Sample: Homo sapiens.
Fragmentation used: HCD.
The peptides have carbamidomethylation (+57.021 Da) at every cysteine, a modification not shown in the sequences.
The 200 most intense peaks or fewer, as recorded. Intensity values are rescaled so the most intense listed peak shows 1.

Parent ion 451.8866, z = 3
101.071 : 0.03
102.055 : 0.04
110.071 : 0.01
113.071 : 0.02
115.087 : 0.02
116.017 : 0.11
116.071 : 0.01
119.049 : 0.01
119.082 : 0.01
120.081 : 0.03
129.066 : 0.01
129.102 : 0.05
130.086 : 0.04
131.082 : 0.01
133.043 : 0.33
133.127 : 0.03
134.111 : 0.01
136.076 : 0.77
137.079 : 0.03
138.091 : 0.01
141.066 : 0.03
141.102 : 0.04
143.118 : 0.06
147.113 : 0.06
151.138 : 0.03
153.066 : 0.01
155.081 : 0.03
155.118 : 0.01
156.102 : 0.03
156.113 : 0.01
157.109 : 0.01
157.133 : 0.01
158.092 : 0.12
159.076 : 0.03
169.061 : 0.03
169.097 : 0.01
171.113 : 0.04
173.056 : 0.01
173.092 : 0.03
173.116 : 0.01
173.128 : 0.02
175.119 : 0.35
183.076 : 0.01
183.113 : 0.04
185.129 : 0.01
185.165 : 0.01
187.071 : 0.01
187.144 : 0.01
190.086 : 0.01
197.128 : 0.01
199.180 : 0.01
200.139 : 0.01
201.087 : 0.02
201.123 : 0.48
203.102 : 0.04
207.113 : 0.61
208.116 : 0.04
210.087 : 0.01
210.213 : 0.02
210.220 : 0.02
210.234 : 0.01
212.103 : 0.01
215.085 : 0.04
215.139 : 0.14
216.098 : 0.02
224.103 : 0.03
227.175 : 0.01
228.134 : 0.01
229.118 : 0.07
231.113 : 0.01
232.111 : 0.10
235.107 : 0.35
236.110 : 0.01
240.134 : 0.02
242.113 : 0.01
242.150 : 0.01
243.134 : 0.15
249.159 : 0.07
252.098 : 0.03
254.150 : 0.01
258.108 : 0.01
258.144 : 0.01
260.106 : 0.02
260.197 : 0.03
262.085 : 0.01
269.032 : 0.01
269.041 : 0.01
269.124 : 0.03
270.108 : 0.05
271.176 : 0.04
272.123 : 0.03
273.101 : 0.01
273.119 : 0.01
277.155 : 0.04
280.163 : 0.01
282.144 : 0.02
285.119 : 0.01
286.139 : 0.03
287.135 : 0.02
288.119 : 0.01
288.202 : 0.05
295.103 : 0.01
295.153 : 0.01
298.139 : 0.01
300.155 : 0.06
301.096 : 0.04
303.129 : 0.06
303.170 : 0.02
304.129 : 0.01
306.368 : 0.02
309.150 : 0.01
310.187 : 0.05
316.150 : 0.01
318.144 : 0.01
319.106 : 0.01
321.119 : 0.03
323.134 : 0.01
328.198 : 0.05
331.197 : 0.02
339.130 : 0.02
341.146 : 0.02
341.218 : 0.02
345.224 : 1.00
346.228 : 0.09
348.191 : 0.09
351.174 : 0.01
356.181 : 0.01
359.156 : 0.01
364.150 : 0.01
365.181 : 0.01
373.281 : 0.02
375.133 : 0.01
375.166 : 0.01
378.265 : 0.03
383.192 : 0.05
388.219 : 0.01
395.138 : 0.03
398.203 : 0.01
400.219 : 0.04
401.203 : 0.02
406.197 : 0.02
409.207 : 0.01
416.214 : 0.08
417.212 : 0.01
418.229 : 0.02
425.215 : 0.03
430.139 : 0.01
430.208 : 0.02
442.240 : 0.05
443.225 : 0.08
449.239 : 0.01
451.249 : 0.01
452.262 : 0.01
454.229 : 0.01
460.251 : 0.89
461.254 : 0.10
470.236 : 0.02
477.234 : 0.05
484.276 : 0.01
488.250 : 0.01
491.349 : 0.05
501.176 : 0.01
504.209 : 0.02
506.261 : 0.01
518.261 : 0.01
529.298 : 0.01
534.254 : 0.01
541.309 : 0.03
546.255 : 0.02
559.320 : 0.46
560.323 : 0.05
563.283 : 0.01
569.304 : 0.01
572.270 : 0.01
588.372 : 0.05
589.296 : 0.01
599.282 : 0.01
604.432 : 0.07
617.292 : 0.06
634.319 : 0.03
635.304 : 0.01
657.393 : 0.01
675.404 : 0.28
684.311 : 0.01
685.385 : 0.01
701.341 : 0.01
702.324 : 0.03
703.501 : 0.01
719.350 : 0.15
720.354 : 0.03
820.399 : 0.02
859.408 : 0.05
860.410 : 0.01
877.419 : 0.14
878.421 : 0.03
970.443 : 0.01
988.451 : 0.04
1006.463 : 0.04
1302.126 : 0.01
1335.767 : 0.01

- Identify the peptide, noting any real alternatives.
  1) AYLEGTCVDGLR [very high]

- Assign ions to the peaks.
  * 102.055 = immonium E
* 131.082 = internal GT-CO
* 133.043 = immonium C(cam)
* 136.076 = immonium Y
* 137.079 = immonium Y M+1
* 141.066 = internal GT-H2O
* 143.118 = internal GL-CO
* 157.109 = y1-H2O
* 158.092 = y1-NH3
* 159.076 = internal GT
* 169.061 = internal EG-H2O
* 171.113 = internal GL
* 173.056 = internal DG
* 173.116 = y3 2+
* 175.119 = y1
* 187.071 = internal EG
* 207.113 = a2
* 208.116 = a2 M+1
* 215.139 = internal LE-CO
* 232.111 = internal CV-CO
* 235.107 = b2
* 236.110 = b2 M+1
* 243.134 = internal LE
* 249.159 = internal YL-CO
* 260.106 = internal CV
* 262.085 = internal TC
* 270.108 = internal EGT-H2O
* 271.176 = y2-NH3
* 272.123 = internal VDG
* 277.155 = internal YL
* 280.163 = y5 2+
* 282.144 = internal LEG-H2O
* 286.139 = internal DGL
* 288.119 = internal EGT
* 288.202 = y2
* 300.155 = internal LEG
* 301.096 = internal GTC-H2O
* 319.106 = internal GTC
* 328.198 = y3-NH3
* 345.224 = y3
* 346.228 = y3 M+1
* 348.191 = b3
* 351.174 = y6-H2O 2+
* 375.133 = internal CVD
* 401.203 = internal LEGT
* 406.197 = internal YLE
* 430.208 = y8-H2O 2+
* 442.240 = y4-H2O
* 443.225 = y4-NH3
* 449.239 = a4
* 460.251 = y4
* 461.254 = y4 M+1
* 477.234 = b4
* 506.261 = a5
* 534.254 = b5
* 541.309 = y5-H2O
* 559.320 = y5
* 560.323 = y5 M+1
* 617.292 = b6-H2O
* 635.304 = b6
* 701.341 = y6-H2O
* 702.324 = y6-NH3
* 719.350 = y6
* 720.354 = y6 M+1
* 820.399 = y7
* 859.408 = y8-H2O
* 860.410 = y8-H2O M+1
* 877.419 = y8
* 878.421 = y8 M+1
* 988.451 = y9-H2O
* 1006.463 = y9

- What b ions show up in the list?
  b2, b3, b4, b5 and b6.

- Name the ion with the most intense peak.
  You are looking at y3 at m/z 345.224, which corresponds to the last 3 residues (GLR), charge 1+.